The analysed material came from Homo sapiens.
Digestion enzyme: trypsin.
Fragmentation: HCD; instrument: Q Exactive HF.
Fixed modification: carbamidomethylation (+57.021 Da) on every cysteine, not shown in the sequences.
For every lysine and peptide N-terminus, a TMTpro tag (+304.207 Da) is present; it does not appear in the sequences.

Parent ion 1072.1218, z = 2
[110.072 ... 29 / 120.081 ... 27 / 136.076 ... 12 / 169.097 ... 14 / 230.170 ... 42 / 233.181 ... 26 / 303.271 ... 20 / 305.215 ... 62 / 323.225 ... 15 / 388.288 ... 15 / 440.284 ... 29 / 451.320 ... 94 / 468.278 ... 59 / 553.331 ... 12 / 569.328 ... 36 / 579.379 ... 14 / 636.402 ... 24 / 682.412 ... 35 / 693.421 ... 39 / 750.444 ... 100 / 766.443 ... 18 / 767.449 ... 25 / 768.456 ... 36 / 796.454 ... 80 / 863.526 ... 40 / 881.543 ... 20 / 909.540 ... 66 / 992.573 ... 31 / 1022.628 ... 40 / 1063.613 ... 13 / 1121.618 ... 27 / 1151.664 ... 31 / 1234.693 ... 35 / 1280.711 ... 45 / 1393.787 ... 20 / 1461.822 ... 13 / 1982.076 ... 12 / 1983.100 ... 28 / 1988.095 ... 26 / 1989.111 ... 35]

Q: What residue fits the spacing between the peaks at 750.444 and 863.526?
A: The gap equals 113.082 and corresponds to leucine or isoleucine (L/I), which has a residue mass of 113.084.

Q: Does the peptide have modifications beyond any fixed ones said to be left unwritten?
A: No.

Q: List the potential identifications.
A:
1) YTLNILEEIGGGQK: 0.99

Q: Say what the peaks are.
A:
136.076 imm(Y)
305.215 cleaved tag
440.284 a1
451.320 y1
468.278 b1
569.328 b2
579.379 y2
636.402 y3
682.412 b3
693.421 y4
750.444 y5
768.456 a4
796.454 b4
863.526 y6
881.543 a5
909.540 b5
992.573 y7
1022.628 b6
1063.613 prec-NH3++
1121.618 y8
1151.664 b7
1234.693 y9
1280.711 b8
1393.787 b9
1461.822 y11

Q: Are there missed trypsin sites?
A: It has none.

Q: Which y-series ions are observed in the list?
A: y1, y2, y3, y4, y5, y6, y7, y8, y9 and y11.

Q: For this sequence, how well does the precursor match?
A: The expected m/z is 1072.1164, making the error +5.1 ppm.